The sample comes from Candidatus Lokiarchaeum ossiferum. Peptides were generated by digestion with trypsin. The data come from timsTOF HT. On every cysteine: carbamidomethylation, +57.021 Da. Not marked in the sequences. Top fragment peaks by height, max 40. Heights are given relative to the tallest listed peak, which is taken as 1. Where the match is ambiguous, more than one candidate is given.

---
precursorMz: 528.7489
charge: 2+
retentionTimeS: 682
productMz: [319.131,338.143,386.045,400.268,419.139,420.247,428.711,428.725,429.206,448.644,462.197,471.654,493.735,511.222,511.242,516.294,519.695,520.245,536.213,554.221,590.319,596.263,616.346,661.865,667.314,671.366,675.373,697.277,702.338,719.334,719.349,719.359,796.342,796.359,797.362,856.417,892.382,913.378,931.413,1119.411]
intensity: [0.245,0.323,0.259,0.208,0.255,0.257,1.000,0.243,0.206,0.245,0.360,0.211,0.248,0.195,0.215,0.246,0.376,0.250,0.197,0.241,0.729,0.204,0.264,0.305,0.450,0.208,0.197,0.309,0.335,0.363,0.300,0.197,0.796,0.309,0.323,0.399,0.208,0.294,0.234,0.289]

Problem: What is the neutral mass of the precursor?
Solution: 1055.483 Da, i.e. (m/z − 1.00728) × 2.

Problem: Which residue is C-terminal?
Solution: K, lysine.

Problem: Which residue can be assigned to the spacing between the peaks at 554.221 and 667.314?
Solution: The spacing of 113.093 matches leucine or isoleucine (L/I), whose residue mass is 113.084.

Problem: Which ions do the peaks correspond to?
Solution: 590.32: y5, 719.36: y6 +E, 856.42: y7 +H, 428.71: y7++, 338.14: b3 +AEH, 554.22: b5 +ES, 667.31: b6 +L, 796.34: b7 +E, 702.34: y6-NH3, 536.21: b5-H2O, 892.38: b8-H2O, 520.25: p-NH3++

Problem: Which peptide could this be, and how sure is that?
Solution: AEHESLENK (0.99)

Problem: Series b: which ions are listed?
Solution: b3, b5, b6 and b7.

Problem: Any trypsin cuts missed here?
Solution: Count: 0.

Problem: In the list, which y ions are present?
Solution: y5, y6 and y7.